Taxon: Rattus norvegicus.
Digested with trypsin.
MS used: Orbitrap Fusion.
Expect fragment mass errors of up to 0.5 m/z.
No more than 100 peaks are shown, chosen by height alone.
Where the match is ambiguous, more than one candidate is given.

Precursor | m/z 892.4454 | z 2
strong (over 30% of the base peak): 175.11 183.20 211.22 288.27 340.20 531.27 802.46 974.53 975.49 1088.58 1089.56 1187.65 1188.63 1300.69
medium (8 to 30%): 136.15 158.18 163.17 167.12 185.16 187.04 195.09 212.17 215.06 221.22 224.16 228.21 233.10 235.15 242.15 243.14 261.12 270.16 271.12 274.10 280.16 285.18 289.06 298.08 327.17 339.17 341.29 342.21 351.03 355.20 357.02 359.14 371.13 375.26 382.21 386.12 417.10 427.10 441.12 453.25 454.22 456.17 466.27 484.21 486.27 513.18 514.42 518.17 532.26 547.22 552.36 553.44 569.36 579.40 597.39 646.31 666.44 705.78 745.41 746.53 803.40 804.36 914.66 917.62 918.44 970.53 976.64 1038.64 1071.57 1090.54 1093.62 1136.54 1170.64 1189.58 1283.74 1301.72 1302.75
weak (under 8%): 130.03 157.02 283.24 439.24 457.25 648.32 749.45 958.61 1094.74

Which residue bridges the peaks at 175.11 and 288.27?
The observed gap, 113.16, agrees with the residue mass of leucine or isoleucine (L/I), 113.08.

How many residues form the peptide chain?
Residue count: 17.

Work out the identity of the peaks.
{"175.11": "y1", "288.27": "y2", "531.27": "y4", "646.31": "y5", "745.41": "y6", "802.46": "y7", "917.62": "y8", "974.53": "y9", "1088.58": "y10", "1187.65": "y11", "1300.69": "y12", "242.15": "b3", "355.20": "b4", "484.21": "b5", "597.39": "b6", "157.02": "y1-H2O", "158.18": "y1-NH3", "224.16": "b3-H2O", "466.27": "b5-H2O", "579.40": "b6-H2O", "327.17": "a4", "569.36": "a6", "532.26": "y4+i", "803.40": "y7+i", "1089.56": "y10+i", "1188.63": "y11+i", "1301.72": "y12+i"}

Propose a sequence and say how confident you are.
GSPLELVNGDGVDNEIR (0.99)

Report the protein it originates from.
Phosphatidylinositol 4-kinase beta (Pi4kb, O08561), residues 72 to 88.

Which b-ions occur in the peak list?
b3, b4, b5 and b6.